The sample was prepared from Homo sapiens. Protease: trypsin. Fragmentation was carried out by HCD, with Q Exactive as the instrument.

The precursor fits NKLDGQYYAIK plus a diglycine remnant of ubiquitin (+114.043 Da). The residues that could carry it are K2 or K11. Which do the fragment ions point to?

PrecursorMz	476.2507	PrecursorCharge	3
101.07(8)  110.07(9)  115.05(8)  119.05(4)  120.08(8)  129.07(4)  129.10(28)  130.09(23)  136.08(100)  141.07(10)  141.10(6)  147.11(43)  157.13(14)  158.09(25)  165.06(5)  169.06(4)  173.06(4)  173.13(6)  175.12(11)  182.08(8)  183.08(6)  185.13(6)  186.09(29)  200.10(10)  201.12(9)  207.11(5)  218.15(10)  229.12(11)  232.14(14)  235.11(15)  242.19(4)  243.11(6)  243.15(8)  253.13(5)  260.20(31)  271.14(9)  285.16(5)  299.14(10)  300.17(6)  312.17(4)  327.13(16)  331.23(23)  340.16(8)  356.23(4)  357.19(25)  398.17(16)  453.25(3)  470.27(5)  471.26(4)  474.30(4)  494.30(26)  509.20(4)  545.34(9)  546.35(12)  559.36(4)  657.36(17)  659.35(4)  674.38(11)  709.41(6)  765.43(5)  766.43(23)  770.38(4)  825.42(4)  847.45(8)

Result: site K2, NK(gg)LDGQYYAIK. Putting the modification on K2 matches y1 at 147.11, y2 at 260.20 and y4 at 494.30; putting it on K11 does not.

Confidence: secure, 99%
Peak annotations: 101.07 is imm Q | 129.10 is y1-H2O | 130.09 is y1-NH3 | 136.08 is imm Y | 147.11 is y1 | 157.13 is internal AI-CO | 158.09 is internal GQ-CO | 173.06 is internal DG | 185.13 is internal AI | 186.09 is internal GQ | 201.12 is internal LD-CO | 207.11 is internal YA-CO | 229.12 is internal LD | 235.11 is internal YA | 242.19 is y2-H2O | 260.20 is y2 | 299.14 is internal YY-CO | 327.13 is internal YY | 331.23 is y3 | 340.16 is b2-NH3 | 356.23 is internal K(gg)L | 357.19 is b2 | 398.17 is internal YYA | 453.25 is b3-NH3 | 470.27 is b3 | 471.26 is internal K(gg)LD | 494.30 is y4 | 657.36 is y5 | 770.38 is b6 | 825.42 is y7-NH3